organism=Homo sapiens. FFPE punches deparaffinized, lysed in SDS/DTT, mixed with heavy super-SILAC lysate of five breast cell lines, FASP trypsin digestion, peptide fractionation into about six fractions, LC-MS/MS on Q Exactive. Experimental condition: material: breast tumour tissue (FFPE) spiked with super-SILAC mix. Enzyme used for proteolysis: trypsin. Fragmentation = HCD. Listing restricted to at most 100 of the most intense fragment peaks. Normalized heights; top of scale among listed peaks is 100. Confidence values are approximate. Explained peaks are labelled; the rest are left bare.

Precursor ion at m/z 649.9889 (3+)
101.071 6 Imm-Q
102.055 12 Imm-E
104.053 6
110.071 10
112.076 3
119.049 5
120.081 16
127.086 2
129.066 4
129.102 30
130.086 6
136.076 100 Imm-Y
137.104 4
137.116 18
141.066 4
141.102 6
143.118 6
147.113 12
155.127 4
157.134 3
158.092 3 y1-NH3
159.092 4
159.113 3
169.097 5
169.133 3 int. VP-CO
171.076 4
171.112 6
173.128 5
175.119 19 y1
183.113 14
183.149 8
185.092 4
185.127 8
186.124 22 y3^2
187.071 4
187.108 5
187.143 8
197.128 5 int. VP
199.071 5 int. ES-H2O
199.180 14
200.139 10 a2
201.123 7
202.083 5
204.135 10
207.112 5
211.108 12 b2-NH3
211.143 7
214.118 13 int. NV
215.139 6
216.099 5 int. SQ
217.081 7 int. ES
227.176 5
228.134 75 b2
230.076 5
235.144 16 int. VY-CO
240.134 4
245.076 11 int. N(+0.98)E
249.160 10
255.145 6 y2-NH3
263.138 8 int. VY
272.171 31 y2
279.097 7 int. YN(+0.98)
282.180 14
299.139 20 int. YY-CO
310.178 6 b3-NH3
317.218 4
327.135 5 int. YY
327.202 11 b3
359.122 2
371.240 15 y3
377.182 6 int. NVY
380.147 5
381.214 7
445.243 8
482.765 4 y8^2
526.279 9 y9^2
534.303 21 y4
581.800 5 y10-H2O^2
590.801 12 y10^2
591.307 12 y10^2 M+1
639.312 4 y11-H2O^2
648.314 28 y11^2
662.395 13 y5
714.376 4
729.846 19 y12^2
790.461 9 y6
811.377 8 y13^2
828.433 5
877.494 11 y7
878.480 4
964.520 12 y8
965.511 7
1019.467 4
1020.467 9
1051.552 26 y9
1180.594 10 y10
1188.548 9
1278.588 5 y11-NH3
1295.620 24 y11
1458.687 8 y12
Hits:
1. INVYYN(+0.98)ESSSQKYVPR - confident
Chemical formula: C87H130N22O29 | Share of listed intensity explained: 64% | Cleavages seen: 14 of 15 | Protein: Tubulin beta-6 chain (TUBB6, Q9BUF5) | Position in protein: 47-62 | Neutral mass: 1946.945 Da